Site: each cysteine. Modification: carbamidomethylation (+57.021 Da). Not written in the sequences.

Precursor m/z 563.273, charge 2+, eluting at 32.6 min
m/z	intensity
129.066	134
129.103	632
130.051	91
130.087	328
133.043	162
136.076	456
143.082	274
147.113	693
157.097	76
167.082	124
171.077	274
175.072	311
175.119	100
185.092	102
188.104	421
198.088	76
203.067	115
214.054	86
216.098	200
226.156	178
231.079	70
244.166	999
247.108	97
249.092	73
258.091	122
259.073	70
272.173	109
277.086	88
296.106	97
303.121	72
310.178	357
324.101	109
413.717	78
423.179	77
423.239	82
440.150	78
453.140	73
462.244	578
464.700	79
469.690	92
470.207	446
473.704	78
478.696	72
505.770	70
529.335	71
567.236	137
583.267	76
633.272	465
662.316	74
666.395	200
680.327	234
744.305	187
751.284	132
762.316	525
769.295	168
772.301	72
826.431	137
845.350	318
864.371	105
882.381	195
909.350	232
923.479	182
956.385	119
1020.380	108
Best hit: DSPCHTALPK (99%)
Formula: C47H76N14O16S
Theoretical neutral mass: 1124.5284 Da
Matched intensity: 43%
Backbone bonds with an ion: 7 of 9
Protein: 27 kDa glycoprotein (Q8T113)
Protein positions: 216-225
Organism: Bombyx mori
Precursor neutral mass: 1124.531 Da
Annotated peaks:
  129.103 y1-H2O
  130.087 y1-NH3
  133.043 immonium C(cam)
  147.113 y1
  175.072 a2
  203.067 b2
  226.156 y2-H2O
  244.166 y2
  413.717 y7++
  423.239 int. HTAL
  462.244 y8++
  529.335 y5
  567.236 int. PCHTA
  666.395 y6
  751.284 b7-H2O
  769.295 b7
  826.431 y7
  864.371 b8-H2O
  882.381 b8
  923.479 y8
Looks chimeric with: NTM[Oxidation]EYCYK (2+, m/z 562.72): b2 216.098, y2 310.178, y3 470.207, y4 633.272, y5 762.316, y6 909.350

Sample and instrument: Sample organism: Bombyx mori. Experimental condition: material: whole animal; time: pupa, day 3 post-pupation; stage: pupa. Proteins were digested with trypsin. Note that the data were acquired on Orbitrap Exploris 480 with HCD fragmentation.